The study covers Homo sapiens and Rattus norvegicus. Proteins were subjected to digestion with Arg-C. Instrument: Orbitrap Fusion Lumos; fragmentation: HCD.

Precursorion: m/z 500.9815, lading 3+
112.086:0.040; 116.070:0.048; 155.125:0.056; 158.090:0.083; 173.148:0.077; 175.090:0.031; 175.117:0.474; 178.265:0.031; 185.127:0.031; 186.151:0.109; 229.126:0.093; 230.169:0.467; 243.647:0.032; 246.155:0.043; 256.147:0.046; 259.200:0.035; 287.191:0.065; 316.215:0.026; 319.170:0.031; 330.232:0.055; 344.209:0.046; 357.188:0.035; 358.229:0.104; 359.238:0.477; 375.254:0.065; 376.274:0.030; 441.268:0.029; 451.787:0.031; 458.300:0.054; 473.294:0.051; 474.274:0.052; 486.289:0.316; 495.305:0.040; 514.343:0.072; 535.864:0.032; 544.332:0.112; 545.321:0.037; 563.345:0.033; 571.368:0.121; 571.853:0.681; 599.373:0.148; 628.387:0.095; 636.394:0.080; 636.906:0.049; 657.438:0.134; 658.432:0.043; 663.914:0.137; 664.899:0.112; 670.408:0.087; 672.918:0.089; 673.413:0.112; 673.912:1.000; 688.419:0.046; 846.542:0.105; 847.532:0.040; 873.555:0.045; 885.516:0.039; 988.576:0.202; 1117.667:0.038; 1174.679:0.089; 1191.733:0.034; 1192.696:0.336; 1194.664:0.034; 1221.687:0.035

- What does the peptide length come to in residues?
  A total of 10 residues.

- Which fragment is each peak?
  y1 = 175.117, y2 = 246.155, y3 = 359.238, y4 = 474.274, y6++ = 451.787, b1 = 287.191, b2 = 358.229, b3 = 486.289, b4 = 599.373, b5 = 670.408, b6++ = 514.343, b7++ = 571.853, b8++ = 628.387, b9++ = 663.914, y1-NH3 = 158.090, y2-NH3 = 229.126, b7-NH3++ = 563.345, a1 = 259.200, a2 = 330.232, a3 = 458.300, p-NH3+++ = 495.305, int. LA = 185.127, int. K[TMT6plex]D = 473.294, int. AK[TMT6plex]D = 544.332, immonium R-NH3 = 112.086, whole tag = 230.169

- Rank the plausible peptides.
  [TMT6plex]-GAQLAK[TMT6plex]DIAR
P(correct): 0.99

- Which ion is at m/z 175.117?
  At m/z 175.117 the ion is y1, which denotes the last residue (R), charge 1+.

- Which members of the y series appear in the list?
  y1, y2, y3, y4 and y6.

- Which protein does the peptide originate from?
  U2 small nuclear ribonucleoprotein A' (SNRPA1, P09661, Homo sapiens), residues 167 to 176 (other genes whose proteins hold it: 2).